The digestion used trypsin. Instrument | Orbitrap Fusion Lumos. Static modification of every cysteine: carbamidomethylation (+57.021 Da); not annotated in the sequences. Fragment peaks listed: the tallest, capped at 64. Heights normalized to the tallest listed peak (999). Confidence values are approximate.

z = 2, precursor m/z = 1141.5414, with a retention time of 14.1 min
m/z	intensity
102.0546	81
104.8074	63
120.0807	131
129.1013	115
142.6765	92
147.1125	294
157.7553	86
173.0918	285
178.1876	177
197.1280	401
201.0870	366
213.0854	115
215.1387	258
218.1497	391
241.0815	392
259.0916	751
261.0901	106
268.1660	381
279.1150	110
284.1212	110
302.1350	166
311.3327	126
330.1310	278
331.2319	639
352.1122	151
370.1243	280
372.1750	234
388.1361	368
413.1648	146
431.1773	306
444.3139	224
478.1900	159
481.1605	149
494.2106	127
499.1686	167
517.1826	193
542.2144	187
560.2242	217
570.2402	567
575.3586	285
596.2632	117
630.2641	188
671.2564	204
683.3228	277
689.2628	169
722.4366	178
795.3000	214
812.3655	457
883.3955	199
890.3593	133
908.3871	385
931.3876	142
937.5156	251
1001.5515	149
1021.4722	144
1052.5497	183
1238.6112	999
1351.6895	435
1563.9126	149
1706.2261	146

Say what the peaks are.
  1238.6112 y11
  331.2319 y3
  1351.6895 y12
  197.1280 b2-18
  218.1497 y2
  268.1660 b3-18
  388.1361 int(EEE)
  431.1773 int(TAEE)
  147.1125 y1
  575.3586 y5
  370.1243 int(EEE-18)
  330.1310 int(AEE)
  215.1387 b2
  937.5156 y8
  372.1750 int(EEI)
  444.3139 y4
  1052.5497 y9
  302.1350 int(TAE)
  478.1900 int(DSQF)
  931.3876 b8
  120.0807 imm F
  129.1013 y1-18
  284.1212 int(TAE-18)
  102.0546 imm E

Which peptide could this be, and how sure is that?
1. ITAEEEEEIGEDSQFMILAK (99%)

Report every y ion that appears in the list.
y1, y2, y3, y4, y5, y8, y9, y11 and y12.